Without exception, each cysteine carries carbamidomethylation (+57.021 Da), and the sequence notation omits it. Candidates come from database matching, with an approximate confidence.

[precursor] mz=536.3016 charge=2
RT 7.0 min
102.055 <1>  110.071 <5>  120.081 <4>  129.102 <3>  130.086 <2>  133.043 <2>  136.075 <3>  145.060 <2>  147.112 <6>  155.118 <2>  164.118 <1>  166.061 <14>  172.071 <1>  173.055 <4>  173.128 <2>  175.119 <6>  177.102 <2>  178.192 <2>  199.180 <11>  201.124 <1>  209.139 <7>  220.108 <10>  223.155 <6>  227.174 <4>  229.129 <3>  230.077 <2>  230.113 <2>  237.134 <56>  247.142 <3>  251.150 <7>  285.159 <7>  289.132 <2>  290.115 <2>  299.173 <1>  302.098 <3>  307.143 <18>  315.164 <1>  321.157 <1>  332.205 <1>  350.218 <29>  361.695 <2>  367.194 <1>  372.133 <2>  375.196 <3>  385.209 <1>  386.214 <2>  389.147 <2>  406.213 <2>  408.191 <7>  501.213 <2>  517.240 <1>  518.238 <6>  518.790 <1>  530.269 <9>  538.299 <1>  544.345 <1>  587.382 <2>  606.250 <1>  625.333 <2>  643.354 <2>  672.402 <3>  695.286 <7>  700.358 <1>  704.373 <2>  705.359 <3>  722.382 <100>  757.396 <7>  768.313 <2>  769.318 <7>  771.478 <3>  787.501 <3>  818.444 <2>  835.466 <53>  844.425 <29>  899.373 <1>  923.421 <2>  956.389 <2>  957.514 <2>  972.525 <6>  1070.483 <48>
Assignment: VHLPSSIYR (99%)
Elemental formula: C49H78N14O13; Mass error: +1.3 ppm; Explained intensity: 52%; Bonds covered: 6 of 8; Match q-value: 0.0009; Residues the ladder does not order: S6-Y8
Assignments:
* 722.382 = y6
* 237.134 = b2
* 835.466 = y7
* 350.218 = b3
* 251.150 = internal-HL
* 209.139 = a2
* 223.155 = internal-HL-CO
* 175.119 = y1
* 972.525 = y8
* 110.071 = Imm-H
* 136.075 = Imm-Y
* 705.359 = y6-NH3
* 361.695 = y6++
* 818.444 = y7-NH3
* 173.128 = internal-SI-CO
* 625.333 = y5
* 704.373 = y6-H2O
* 332.205 = b3-H2O
* 201.124 = internal-SI
* 538.299 = y4
* 385.209 = internal-LPSS
* 321.157 = y2-NH3
Likely also present: DGGFCEVCK/2 at m/z 536.22, with y1 147.112, b2 173.055, b3 230.077, y2 307.143, y3 406.213, y5 695.286, y7 899.373, y8 956.389

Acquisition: Proteins were proteolysed with trypsin. Instrument used: Orbitrap Fusion Lumos.